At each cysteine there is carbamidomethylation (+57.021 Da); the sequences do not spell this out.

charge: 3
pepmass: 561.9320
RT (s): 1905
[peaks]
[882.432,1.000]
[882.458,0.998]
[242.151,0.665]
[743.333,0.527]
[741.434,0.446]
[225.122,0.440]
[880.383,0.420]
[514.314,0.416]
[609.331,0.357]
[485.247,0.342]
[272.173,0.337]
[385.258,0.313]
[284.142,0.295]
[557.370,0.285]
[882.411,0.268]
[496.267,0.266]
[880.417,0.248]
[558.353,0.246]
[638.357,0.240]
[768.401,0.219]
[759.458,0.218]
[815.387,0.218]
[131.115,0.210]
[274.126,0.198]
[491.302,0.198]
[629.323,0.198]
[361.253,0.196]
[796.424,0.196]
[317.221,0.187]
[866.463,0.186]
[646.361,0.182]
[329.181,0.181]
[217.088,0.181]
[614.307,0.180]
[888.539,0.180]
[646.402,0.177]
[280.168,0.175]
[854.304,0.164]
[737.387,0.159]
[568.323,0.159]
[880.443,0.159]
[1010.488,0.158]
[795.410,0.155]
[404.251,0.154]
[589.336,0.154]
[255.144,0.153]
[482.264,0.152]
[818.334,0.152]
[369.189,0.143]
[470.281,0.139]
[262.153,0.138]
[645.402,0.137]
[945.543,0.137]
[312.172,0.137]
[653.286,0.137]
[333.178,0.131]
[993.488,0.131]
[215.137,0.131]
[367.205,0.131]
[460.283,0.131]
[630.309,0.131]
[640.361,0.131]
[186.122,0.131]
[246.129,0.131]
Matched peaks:
317.221	y3 +GLK
404.251	y4 +S
638.357	y6 +FS
866.463	y8 +VE
818.334	b7
653.286	b6-H2O
186.122	a2
Top candidate: NVQAEEM(+15.99)VEFSSGLK (very likely, 90%)
Chemical formula: C71H114N18O27S
Share of listed intensity explained: 8%
Bonds covered: 4 of 14
Protein match: ATP synthase F(1) complex subunit alpha, mitochondrial (Atp5f1a, Q03265)
Position in protein: 89-103
Species: Mus musculus
Neutral mass: 1682.774 Da
Residues the ladder does not order: N1-M7, V8-E9, F10-S11, G13-K15

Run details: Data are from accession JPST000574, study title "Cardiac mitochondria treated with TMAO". Source species: Mus musculus. The study asks whether trimethylamine N-oxide (TMAO), elevated when brown adipose tissue fails in heart failure, impairs cardiac mitochondria. Cardiac mitochondrial fractions from wild-type mice infused with TMAO or PBS were separated by SDS-PAGE; each lane was cut into 7 gel sections and each section digested and injected in duplicate. The sample: run type: fraction series; material: cardiac mitochondria; extract: SDS-PAGE in-gel tryptic digest. Digestion was done with trypsin. The mass spectrometer was TripleTOF 5600.